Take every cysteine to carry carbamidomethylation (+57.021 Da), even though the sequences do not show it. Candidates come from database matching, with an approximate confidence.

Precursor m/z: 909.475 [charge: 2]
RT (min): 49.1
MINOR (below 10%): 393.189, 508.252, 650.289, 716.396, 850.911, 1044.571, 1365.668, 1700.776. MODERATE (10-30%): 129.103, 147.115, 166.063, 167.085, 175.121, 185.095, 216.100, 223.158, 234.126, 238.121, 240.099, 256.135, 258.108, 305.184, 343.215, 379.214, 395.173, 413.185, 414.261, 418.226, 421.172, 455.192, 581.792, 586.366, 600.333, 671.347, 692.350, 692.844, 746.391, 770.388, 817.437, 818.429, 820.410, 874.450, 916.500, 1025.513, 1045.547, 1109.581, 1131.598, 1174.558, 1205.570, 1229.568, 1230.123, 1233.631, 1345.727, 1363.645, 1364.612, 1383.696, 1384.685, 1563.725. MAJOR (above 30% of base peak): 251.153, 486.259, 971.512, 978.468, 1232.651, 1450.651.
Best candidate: EQSQITSQVTGQIGWR (99%)
PTMs: none
Formula: C77H124N24O27
Calculated monoisotopic mass: 1816.9068 Da
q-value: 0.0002
Species: Homo sapiens
Peak annotations:
y1	175.121
b2-H2O	240.099
b2	258.108
y3	418.226
b4-H2O	455.192
y6	716.396
y7	817.437
y8	916.500
y9	1044.571
y10	1131.598
y11	1232.651
y12	1345.727
b13-NH3	1383.696

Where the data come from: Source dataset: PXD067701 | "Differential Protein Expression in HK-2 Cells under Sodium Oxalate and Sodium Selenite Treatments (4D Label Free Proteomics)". Derived from Homo sapiens. Recorded for this sample: strain: HK-2; material: cells. Peptides were produced with trypsin as the protease. The spectra come from Q Exactive, and fragmentation was by HCD.